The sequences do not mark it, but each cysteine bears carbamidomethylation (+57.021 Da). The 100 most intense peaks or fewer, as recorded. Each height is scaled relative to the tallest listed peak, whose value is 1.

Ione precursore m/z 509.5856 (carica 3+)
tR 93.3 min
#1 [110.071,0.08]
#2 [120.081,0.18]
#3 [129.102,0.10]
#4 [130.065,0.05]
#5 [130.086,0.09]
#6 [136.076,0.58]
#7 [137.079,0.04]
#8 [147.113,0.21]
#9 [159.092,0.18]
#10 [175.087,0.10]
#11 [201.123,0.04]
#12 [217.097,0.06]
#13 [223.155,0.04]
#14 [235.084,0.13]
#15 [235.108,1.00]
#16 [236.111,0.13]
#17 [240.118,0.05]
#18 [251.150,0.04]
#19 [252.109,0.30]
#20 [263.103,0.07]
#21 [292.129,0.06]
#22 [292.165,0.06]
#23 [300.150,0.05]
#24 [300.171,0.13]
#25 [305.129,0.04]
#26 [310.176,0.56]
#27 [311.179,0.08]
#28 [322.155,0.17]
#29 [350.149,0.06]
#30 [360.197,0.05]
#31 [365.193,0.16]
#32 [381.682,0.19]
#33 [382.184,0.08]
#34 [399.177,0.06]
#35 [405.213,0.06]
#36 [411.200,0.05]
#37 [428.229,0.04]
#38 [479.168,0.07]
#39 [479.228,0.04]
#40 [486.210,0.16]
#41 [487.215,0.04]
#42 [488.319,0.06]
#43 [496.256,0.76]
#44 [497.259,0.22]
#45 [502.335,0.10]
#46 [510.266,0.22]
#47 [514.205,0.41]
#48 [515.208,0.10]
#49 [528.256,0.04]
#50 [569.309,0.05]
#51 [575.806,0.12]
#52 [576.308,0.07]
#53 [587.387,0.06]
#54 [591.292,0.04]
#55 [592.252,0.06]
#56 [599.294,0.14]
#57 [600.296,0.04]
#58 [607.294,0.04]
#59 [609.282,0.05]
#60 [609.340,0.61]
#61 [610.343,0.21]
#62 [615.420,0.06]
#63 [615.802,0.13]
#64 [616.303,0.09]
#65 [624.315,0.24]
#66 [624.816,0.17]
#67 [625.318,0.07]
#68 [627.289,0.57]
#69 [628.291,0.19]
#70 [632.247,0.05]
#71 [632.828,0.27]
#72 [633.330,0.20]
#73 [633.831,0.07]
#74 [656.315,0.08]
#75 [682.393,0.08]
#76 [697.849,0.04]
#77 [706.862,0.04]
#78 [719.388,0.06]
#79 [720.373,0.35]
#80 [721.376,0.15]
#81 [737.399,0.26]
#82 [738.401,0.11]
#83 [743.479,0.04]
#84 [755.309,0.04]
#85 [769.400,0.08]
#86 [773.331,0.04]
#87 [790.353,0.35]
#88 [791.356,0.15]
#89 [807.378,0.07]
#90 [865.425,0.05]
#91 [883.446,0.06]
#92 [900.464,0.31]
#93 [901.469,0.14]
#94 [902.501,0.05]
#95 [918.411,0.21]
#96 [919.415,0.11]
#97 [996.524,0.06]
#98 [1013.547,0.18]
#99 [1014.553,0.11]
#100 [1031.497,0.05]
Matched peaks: 110.071 [imm. H], 120.081 [imm. F], 129.102 [y1-H2O], 130.086 [y1-NH3], 136.076 [imm. Y], 137.079 [imm. Y+i], 147.113 [y1], 159.092 [imm. W], 223.155 [internal HI-CO], 235.108 [a2], 236.111 [a2+i], 240.118 [y3-NH3(2+)], 251.150 [internal HI], 252.109 [internal NH], 263.103 [b2], 292.129 [internal YQ], 292.165 [y2-H2O], 300.171 [internal IW], 310.176 [y2], 311.179 [y2+i], 322.155 [internal WY-CO], 350.149 [internal WY], 365.193 [internal NHI], 399.177 [internal FNH], 405.213 [internal IYQ], 428.229 [internal QIW], 479.228 [y3-NH3], 486.210 [a4], 487.215 [a4+i], 496.256 [y3], 497.259 [y3+i], 514.205 [b4], 515.208 [b4+i], 528.256 [internal NHIY], 575.806 [y8(2+)], 576.308 [y8(2+)+i], 591.292 [internal YQIW], 599.294 [a5], 600.296 [a5+i], 609.340 [y4], 610.343 [y4+i], 624.315 [y9-NH3(2+)], 624.816 [y9-NH3(2+)+i], 625.318 [y9-NH3(2+)+2i], 627.289 [b5], 628.291 [b5+i], 632.828 [y9(2+)], 633.330 [y9(2+)+i], 633.831 [y9(2+)+2i], 697.849 [y10-NH3(2+)], 720.373 [y5-NH3], 721.376 [y5-NH3+i], 737.399 [y5], 738.401 [y5+i], 773.331 [b6-NH3], 790.353 [b6], 791.356 [b6+i], 900.464 [y6], 901.469 [y6+i], 918.411 [b7], 919.415 [b7+i], 996.524 [y7-NH3], 1013.547 [y7], 1014.553 [y7+i], 1031.497 [b8]
Interpretation: DFNHIYQIWYK, almost certain, 99%
Elemental formula: C75H99N17O18
Theoretical neutral mass: 1525.7354 Da
Precursor error: -0.3 ppm
Explained intensity: 83%
Bonds covered: 9 of 10
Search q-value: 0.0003
Protein match: RNA-binding protein RMD9-like, mitochondrial (YBR238C, P38330)
Residues: 433-443
Taxon: Saccharomyces cerevisiae
Precursor neutral mass: 1525.735 Da
Order not shown by the fragments: D1-F2

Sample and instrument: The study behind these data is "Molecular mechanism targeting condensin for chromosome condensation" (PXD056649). The biological material was derived from Saccharomyces cerevisiae. Experimental condition: material: recombinant full-length Sgo1 with condensin holo-complex; treatment: BS3 crosslinking; extract: gel band, GluC then trypsin digest. The proteins had been digested by trypsin. Which instrument? Orbitrap Fusion Lumos.